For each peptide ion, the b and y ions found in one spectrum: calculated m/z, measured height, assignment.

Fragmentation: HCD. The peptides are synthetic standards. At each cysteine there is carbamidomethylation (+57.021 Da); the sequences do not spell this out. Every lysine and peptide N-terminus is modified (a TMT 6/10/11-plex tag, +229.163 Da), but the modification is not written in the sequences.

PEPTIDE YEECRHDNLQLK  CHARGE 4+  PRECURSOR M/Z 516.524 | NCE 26
245.184	8	y2++
309.213	5	y3++
365.755	2	y4++
376.276	68	y1
407.184	4	b7+++
445.198	50	b8+++
471.592	3	y9+++
482.893	34	b9+++
484.229	1	b5++
489.360	100	y2
514.607	1	y10+++
522.276	2	b2
525.579	89	b10+++
552.758	4	b6++
563.273	9	b11+++
610.272	13	b7++
617.418	29	y3
651.319	5	b3
667.293	52	b8++
723.835	58	b9++
730.502	2	y4
787.865	36	b10++

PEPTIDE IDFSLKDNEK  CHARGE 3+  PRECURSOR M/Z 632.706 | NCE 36
343.254	33	b1
376.276	41	y1
458.281	93	b2
505.318	11	y2
546.327	17	y5++
581.865	22	b6++
602.869	14	y6++
605.350	15	b3
619.361	78	y3
639.379	90	b7++
646.385	22	y7++
692.382	15	b4
696.400	12	b8++
719.919	100	y8++
734.388	30	y4
760.922	23	b9++
777.432	63	y9++
805.466	11	b5
1091.646	5	y5
1204.730	2	y6
1277.751	3	b7
1291.762	4	y7

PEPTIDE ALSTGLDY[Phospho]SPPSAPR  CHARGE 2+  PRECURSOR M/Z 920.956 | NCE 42
175.119	26	y1
272.172	51	y2
301.207	100	b1
343.209	21	y3
414.291	51	b2
430.241	5	y4
501.323	30	b3
527.294	13	y5
602.371	14	b4
624.346	52	y6
659.393	24	b5
711.378	10	y7
772.477	12	b6
887.504	37	b7
954.408	21	y8
1069.435	3	y9
1130.533	3	b8
1182.519	3	y10
1217.565	5	b9
1239.541	4	y11
1340.588	2	y12
1427.620	3	y13
1540.704	1	y14

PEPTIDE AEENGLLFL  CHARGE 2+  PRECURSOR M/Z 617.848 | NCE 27
132.102	4	y1
279.170	80	y2
392.254	4	y3
559.292	2	b3
673.335	3	b4
730.357	43	b5
843.441	95	b6
956.525	100	b7
1103.593	2	b8

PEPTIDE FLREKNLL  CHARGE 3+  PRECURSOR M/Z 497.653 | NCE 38
132.102	33	y1
245.186	33	y2
323.716	25	b3++
377.239	100	b1
490.323	83	b2
501.319	25	y6++
557.861	42	y7++
566.866	17	b5++
623.887	17	b6++
646.424	17	b3
716.487	25	y4
775.466	17	b4
845.529	17	y5

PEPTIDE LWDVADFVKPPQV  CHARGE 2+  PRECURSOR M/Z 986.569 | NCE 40
246.145	4	y2
343.198	34	y3
343.254	55	b1
440.250	73	y4
529.334	15	b2
644.361	100	b3
743.429	22	b4
766.948	18	b9++
797.508	13	y5
814.466	14	b5
815.474	6	b10++
896.577	1	y6
929.493	78	b6
1043.645	3	y7
1076.561	35	b7
1158.672	2	y8
1175.630	19	b8
1229.709	1	y9
1532.888	2	b9

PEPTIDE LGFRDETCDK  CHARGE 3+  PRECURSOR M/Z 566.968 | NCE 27
326.170	9	y3++
343.254	10	b1
352.226	15	b4++
376.276	55	y1
376.694	6	y4++
400.276	4	b2
409.740	36	b5++
474.261	40	b6++
491.303	25	y2
524.785	4	b7++
547.344	3	b3
604.800	7	b8++
651.333	27	y3
662.314	100	b9++
678.824	33	y9++
752.381	28	y4
881.424	18	y5
996.451	10	y6

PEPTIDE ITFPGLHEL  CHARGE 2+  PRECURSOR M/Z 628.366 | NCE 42
132.102	4	y1
261.145	1	y2
343.254	51	b1
398.203	23	y3
444.302	64	b2
498.297	2	b7++
562.819	2	b8++
591.370	81	b3
665.362	4	y6
688.423	6	b4
745.445	100	b5
858.529	41	b6

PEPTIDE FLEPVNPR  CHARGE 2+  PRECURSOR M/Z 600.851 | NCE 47
175.119	31	y1
272.172	53	y2
377.239	76	b1
386.215	9	y3
485.283	2	y4
490.323	53	b2
582.336	68	y5
619.365	100	b3
711.378	7	y6
716.418	15	b4
815.486	6	b5
824.462	10	y7
929.529	2	b6

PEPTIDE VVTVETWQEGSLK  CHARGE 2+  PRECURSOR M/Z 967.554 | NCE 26
329.239	100	b1
376.276	85	y1
428.307	91	b2
489.360	26	y2
529.355	51	b3
576.392	15	y3
628.423	66	b4
633.413	70	y4
757.466	66	b5
762.456	35	y5
803.438	3	y12++
858.513	41	b6
890.514	37	y6
1044.593	12	b7
1076.594	27	y7
1172.651	14	b8
1177.641	29	y8
1301.694	14	b9
1306.684	29	y9
1405.752	7	y10
1445.747	4	b11
1506.800	15	y11
1605.869	10	y12

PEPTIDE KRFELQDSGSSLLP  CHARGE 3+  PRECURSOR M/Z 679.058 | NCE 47
116.071	100	y1
229.155	10	y2
294.218	4	b1++
372.268	8	b2++
510.324	18	b4++
566.866	6	b5++
587.428	7	b1
630.895	14	b6++
688.409	65	b7++
731.925	9	b8++
760.435	16	b9++
803.951	10	b10++
847.467	5	b11++
1375.810	2	b7

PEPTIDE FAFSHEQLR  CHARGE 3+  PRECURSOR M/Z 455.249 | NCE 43
175.119	48	y1
288.203	10	y2
377.239	76	b1
385.201	1	y6++
410.221	3	b5++
416.262	30	y3
448.276	100	b2
474.742	1	b6++
545.304	49	y4
595.344	37	b3
682.363	33	y5
769.395	7	y6
916.464	1	y7
987.501	1	y8